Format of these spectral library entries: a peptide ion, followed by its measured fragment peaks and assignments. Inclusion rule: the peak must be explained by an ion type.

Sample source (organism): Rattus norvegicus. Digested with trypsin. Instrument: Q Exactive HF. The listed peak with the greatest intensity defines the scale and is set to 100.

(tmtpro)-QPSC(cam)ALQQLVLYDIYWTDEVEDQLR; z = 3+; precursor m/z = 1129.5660
[136.0757, 6] (imm. Y), [159.0916, 3] (imm. W), [175.1189, 12] (y1), [213.1598, 4] (int LV), [214.1551, 3] (int LQ-CO)
[242.1499, 9] (int LQ), [257.1244, 16] (int QQ), [288.2030, 5] (y2), [305.2144, 3] (tag ion), [341.2182, 4] (int QLV)
[370.2085, 9] (int LQQ), [392.1816, 12] (int LYD), [416.2615, 21] (y3), [433.2729, 42] (b1), [531.2884, 13] (y4)
[617.3581, 8] (b3), [657.3019, 7] (int PSC(cam)ALQ), [660.3314, 14] (y5), [759.3776, 6] (b4-H2O), [759.4006, 12] (y6)
[777.3886, 16] (b4), [848.4252, 79] (b5), [870.4309, 5] (y7-H2O), [888.4415, 20] (y7), [933.5150, 4] (a6)
[961.5098, 93] (b6), [1003.4690, 23] (y8), [1089.5682, 50] (b7), [1104.5171, 37] (y9), [1199.6062, 7] (b8-H2O)
[1217.6265, 98] (b8), [1290.5963, 55] (y10), [1302.7164, 3] (a9), [1313.6871, 7] (b9-NH3), [1330.7108, 100] (b9)
[1429.7802, 32] (b10), [1435.6467, 3] (y11-H2O), [1453.6602, 51] (y11), [1542.8629, 8] (b11), [1566.7438, 17] (y12)
[1681.7708, 21] (y13), [1844.8339, 17] (y14), [1957.9163, 11] (y15)
How sure: firm, 99%

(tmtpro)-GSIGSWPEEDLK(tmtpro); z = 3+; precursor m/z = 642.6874
[159.0916, 91] (imm. W), [199.1076, 31] (int PE-CO), [201.1232, 3] (int SI), [227.1026, 41] (int PE), [259.0924, 3] (int EE)
[305.2144, 10] (tag ion), [356.1089, 3] (int EED-H2O), [356.1452, 18] (int PEE), [362.2357, 6] (b1), [374.1193, 2] (int EED)
[421.2731, 2] (a2), [449.2678, 20] (b2), [451.3198, 87] (y1), [471.1719, 31] (int PEED), [534.3567, 8] (a3)
[562.3521, 20] (b3), [564.4037, 40] (y2), [584.2554, 3] (int PEEDL), [619.3732, 39] (b4), [661.4156, 3] (y3-H2O)
[678.4099, 21] (a5), [679.4312, 37] (y3), [688.3948, 49] (b5-H2O), [706.4052, 100] (b5), [790.4627, 10] (y4-H2O)
[808.4732, 42] (y4), [864.4889, 46] (a6), [874.4750, 24] (b6-H2O), [892.4840, 36] (b6), [919.5052, 8] (y5-H2O)
[937.5159, 25] (y5), [1016.5573, 10] (y6-H2O), [1034.5686, 56] (y6)
How sure: firm, 99%

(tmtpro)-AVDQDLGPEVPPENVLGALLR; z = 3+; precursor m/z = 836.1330
[155.0814, 4] (int GP), [175.1188, 2] (y1), [199.1076, 4] (int PE-CO), [227.1025, 11] (int PE), [284.1242, 8] (int GPE)
[305.2143, 1] (tag ion), [326.1710, 2] (int PEV), [348.2565, 1] (a1), [376.2514, 3] (b1), [475.3196, 6] (b2)
[529.3453, 2] (y5), [537.2667, 1] (int PPENV), [642.4297, 3] (y6), [718.4053, 4] (b4), [741.4986, 1] (y7)
[815.4208, 1] (b5-H2O), [833.4318, 29] (b5), [855.5401, 4] (y8), [918.5208, 2] (a6), [946.5161, 18] (b6)
[984.5845, 2] (y9), [985.5242, 3] (b7-H2O), [1003.5370, 23] (b7), [1081.6364, 14] (y10), [1100.5894, 1] (b8)
[1161.6650, 4] (y11-NH3), [1178.6881, 100] (y11), [1211.6213, 2] (b9-H2O), [1229.6334, 6] (b9), [1277.7570, 3] (y12)
[1328.7021, 3] (b10), [1503.8521, 2] (y14), [1560.8734, 2] (y15)
How sure: firm, 99%

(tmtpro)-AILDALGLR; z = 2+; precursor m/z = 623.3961
[158.0923, 5] (y1-NH3), [175.1188, 16] (y1), [271.1764, 2] (y2-NH3), [305.2143, 5] (tag ion), [328.1978, 5] (y3-NH3)
[345.2243, 2] (y3), [348.2565, 7] (a1), [376.2514, 9] (b1), [441.2812, 3] (y4-NH3), [458.3081, 2] (y4)
[489.3354, 8] (b2), [529.3455, 52] (y5), [602.4193, 4] (b3), [627.3451, 3] (y6-NH3), [644.3724, 3] (y6)
[717.4466, 23] (b4), [740.4288, 2] (y7-NH3), [757.4559, 4] (y7), [788.4834, 14] (b5), [870.5396, 7] (y8)
[901.5670, 4] (b6), [958.5891, 8] (b7), [1245.7836, 100] (precursor)
How sure: firm, 99%